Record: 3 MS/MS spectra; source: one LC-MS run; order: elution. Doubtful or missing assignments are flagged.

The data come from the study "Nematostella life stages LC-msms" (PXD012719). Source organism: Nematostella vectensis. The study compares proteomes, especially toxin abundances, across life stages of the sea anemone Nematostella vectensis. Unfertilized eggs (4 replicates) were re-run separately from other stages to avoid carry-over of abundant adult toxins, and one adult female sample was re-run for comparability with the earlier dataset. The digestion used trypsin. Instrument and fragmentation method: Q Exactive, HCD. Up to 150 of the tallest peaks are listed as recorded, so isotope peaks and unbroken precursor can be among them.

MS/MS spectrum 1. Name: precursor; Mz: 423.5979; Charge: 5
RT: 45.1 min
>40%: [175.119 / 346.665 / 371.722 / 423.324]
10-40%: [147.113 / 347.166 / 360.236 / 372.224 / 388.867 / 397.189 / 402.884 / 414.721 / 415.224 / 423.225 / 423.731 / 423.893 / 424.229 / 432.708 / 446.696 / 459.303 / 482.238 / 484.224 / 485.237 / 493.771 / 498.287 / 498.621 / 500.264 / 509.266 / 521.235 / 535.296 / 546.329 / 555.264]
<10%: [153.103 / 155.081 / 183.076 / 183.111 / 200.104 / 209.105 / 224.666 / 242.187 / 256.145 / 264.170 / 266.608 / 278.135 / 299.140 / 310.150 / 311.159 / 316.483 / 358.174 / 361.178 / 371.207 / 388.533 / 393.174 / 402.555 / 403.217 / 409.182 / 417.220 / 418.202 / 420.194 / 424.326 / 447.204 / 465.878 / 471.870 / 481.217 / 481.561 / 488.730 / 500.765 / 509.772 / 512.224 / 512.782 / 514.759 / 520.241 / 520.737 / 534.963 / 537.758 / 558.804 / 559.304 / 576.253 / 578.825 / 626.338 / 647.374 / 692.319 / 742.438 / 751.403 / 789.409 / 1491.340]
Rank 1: (+57.02)-YYHEKNMQVATHAHGDR
Confidence: 25%
Could also be: YYH(+57.02)EKNMQVATHAHGDR, 25%; YYHEK(+57.02)NMQVATHAHGDR, 15%
The site of the modification is ambiguous.
Precursor neutral mass: 2112.953 Da
Matched peaks for the leading candidate: {"175.119": "y1", "346.665": "y6²⁺", "484.224": "y4", "555.264": "y5", "397.189": "y7²⁺", "347.166": "y6²⁺ M+1", "432.708": "y8²⁺", "482.238": "y9²⁺", "446.696": "b6²⁺", "310.150": "internal-ATH", "537.758": "y10-NH3²⁺", "692.319": "y6", "420.194": "precursor-NH3⁵⁺", "576.253": "b8²⁺", "278.135": "y5²⁺", "512.224": "b7²⁺"}

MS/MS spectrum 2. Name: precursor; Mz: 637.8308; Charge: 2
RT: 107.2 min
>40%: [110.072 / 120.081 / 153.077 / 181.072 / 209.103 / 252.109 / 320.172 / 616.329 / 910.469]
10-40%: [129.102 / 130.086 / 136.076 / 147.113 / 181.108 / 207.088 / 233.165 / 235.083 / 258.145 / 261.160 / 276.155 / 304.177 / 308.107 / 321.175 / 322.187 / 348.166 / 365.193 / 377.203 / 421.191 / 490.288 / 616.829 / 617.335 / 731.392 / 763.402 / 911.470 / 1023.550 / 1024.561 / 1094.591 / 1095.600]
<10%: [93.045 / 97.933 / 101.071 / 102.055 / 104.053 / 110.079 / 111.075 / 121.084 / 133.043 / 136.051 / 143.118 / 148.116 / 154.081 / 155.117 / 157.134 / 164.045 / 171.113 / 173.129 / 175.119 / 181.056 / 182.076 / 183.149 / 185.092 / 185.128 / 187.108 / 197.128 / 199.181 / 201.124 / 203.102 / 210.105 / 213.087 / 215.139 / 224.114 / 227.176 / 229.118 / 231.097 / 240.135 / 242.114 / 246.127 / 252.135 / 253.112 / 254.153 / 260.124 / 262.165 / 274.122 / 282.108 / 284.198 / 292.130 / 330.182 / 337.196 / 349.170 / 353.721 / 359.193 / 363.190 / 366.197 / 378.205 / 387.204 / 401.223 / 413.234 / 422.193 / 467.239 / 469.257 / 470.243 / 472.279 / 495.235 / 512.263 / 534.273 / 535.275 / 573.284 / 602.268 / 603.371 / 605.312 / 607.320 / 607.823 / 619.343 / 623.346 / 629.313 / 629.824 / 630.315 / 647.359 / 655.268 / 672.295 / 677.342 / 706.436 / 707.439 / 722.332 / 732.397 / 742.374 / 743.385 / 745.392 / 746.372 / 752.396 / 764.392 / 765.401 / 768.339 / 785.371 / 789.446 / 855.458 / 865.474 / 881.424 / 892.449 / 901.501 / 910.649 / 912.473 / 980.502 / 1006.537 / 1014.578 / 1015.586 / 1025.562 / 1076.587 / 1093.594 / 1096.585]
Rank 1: (+43.01)-HAIFC(+57.02)LLTEK
Confidence: 90%
Elemental formula: C57H91N15O16S
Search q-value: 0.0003
Precursor neutral mass: 1273.647 Da
Order taken from the database: none
Matched peaks: {"110.072": "Imm-H", "181.072": "b1", "153.077": "a1", "252.109": "b2", "910.469": "y7", "120.081": "Imm-F", "129.102": "y1-H2O", "147.113": "y1", "377.203": "y3", "1023.550": "y8", "911.470": "y7 M+1", "1094.591": "y9", "130.086": "y1-NH3", "763.402": "y6", "421.191": "internal-IFC(+57.02)", "258.145": "y2-H2O", "233.165": "internal-IF-CO", "490.288": "y4", "365.193": "b3", "1095.600": "y9 M+1", "261.160": "internal-IF", "1024.561": "y8 M+1", "308.107": "internal-FC(+57.02)", "276.155": "y2", "102.055": "Imm-E", "133.043": "Imm-C(cam)", "629.313": "precursor-NH3²⁺", "534.273": "internal-IFC(+57.02)L", "603.371": "y5", "912.473": "y7 M+2", "157.134": "internal-AI-CO", "185.128": "internal-AI", "246.127": "internal-C(+57.02)L-CO", "378.205": "y3 M+1", "387.204": "internal-C(+57.02)LL", "253.112": "b2 M+1", "274.122": "internal-C(+57.02)L", "224.114": "a2", "672.295": "b5", "203.102": "internal-TE-CO", "1025.562": "y8 M+2", "199.181": "internal-LL-CO", "182.076": "b1 M+1", "359.193": "y3-H2O", "121.084": "Imm-F M+1", "512.263": "b4", "337.196": "a3", "745.392": "y6-H2O", "197.128": "internal-LT-H2O", "746.372": "y6-NH3", "785.371": "b6", "472.279": "y4-H2O", "231.097": "internal-TE", "227.176": "internal-LL", "148.116": "y1 M+1", "215.139": "internal-LT", "1006.537": "y8-NH3", "366.197": "b3 M+1", "213.087": "internal-TE-H2O", "422.193": "internal-IFC(+57.02) M+1", "262.165": "internal-IF M+1", "154.081": "a1 M+1", "1076.587": "y9-H2O", "535.275": "internal-IFC(+57.02)L M+1", "111.075": "Imm-H M+1"}

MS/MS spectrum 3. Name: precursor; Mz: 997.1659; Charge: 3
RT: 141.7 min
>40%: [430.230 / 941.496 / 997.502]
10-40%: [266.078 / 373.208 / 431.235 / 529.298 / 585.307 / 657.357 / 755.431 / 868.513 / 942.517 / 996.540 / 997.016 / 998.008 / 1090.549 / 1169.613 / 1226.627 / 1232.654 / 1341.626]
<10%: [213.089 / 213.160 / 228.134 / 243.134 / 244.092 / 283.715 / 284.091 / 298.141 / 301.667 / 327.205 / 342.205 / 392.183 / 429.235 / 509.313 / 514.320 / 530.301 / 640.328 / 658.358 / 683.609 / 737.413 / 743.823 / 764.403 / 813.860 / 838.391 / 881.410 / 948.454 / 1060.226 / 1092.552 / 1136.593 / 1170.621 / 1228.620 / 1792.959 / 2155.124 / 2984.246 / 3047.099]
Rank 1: IVESINVIIATYSDEDGPMGNIQVGPEK picked at isotope +1
Confidence: 90%
Elemental formula: C130H210N32O46S
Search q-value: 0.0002
Precursor neutral mass: 2988.476 Da (M+1 peak)
Order taken from the database: I1-V2, I5-V7, I9-D16, P18-M19, G20-I22, P26-K28
Matched peaks: {"430.230": "y4", "941.496": "y9", "529.298": "y5", "1169.613": "y11", "1226.627": "y12", "657.357": "y6", "373.208": "y3", "868.513": "b8", "755.431": "b7", "431.235": "y4 M+1", "585.307": "y11²⁺", "1170.621": "y11 M+1", "327.205": "internal-INV", "658.358": "y6 M+1", "640.328": "y6-NH3", "228.134": "internal-IN", "737.413": "b7-H2O", "213.160": "b2", "429.235": "b4", "530.301": "y5 M+1", "342.205": "b3"}